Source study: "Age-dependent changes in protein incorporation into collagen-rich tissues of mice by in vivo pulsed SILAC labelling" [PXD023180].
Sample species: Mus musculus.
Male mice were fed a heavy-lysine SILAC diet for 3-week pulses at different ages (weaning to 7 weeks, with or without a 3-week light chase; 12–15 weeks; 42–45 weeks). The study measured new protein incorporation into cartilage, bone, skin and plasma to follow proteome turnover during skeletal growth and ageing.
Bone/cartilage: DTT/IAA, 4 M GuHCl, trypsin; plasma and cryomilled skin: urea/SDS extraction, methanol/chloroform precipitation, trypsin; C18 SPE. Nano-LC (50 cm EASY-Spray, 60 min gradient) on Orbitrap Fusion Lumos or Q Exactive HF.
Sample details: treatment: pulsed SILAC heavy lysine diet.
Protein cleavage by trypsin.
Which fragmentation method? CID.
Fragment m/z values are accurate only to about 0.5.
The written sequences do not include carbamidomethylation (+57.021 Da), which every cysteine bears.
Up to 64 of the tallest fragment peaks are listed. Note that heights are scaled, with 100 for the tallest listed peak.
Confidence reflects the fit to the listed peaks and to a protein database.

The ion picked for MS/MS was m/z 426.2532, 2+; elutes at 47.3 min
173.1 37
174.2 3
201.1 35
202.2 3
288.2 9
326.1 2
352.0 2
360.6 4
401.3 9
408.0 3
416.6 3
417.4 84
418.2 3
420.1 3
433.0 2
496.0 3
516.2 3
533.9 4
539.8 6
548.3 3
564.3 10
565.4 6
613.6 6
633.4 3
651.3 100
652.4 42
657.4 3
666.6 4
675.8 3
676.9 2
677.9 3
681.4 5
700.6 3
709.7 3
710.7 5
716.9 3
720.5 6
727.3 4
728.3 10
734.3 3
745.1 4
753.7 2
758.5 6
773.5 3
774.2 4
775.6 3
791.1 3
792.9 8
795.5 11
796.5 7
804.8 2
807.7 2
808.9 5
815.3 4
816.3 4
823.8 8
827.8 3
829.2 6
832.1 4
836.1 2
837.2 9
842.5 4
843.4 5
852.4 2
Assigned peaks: a(2) at 173.1; b(2) at 201.1; b(3) or y(2) at 288.2; y(3) at 401.3; prec-H2O(2+) at 417.4; b(5) or y(4) at 564.3; y(5)-H2O at 633.4; y(5) at 651.3; y(5) isotope at 652.4; b(6) at 720.5
First choice: SLSYIRI
Reliability: 70%
Next best: SLSYLRL (15%)
The I/L forms fit the peaks equally well.
Neutral mass: 850.492 Da